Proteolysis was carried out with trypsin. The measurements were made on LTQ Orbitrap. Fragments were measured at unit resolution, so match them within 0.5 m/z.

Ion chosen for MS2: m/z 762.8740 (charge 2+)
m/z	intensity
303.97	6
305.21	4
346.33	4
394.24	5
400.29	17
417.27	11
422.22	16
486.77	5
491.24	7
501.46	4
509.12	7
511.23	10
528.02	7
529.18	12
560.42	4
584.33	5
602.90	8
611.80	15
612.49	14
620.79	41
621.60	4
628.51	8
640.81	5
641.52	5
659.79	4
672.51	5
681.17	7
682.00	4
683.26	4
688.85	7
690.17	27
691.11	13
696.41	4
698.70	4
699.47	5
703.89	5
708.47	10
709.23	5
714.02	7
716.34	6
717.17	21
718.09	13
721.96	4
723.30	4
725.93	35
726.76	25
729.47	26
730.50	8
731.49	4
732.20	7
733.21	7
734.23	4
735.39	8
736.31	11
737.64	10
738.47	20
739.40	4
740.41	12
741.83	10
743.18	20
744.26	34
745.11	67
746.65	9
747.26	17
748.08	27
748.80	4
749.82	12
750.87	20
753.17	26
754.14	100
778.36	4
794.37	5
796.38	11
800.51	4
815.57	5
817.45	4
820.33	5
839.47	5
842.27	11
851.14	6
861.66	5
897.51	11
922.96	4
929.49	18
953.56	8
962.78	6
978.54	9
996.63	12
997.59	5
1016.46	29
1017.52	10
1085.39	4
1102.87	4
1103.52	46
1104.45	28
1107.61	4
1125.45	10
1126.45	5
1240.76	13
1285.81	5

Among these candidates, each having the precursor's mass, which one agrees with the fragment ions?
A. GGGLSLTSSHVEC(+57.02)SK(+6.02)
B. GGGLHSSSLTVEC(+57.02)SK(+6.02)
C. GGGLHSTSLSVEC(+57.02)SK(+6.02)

Answer: B
Matched b and y ions: 10 for A, 19 for B and 15 for C.

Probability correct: 99%
What each peak is:
394.24,a5
400.29,y3
422.22,b5
491.24,b6-H2O
511.23,y4-H2O
529.18,y4
620.79,y11++
683.26,b8
729.47,y6
730.50,y6 isotope
754.14,precursor-H2O++
778.36,b9-H2O
796.38,b9
897.51,b10
929.49,y8
978.54,b11-H2O
996.63,b11
997.59,b11 isotope
1016.46,y9
1017.52,y9 isotope
1103.52,y10
1104.45,y10 isotope
1107.61,b12-H2O
1125.45,b12
1126.45,b12 isotope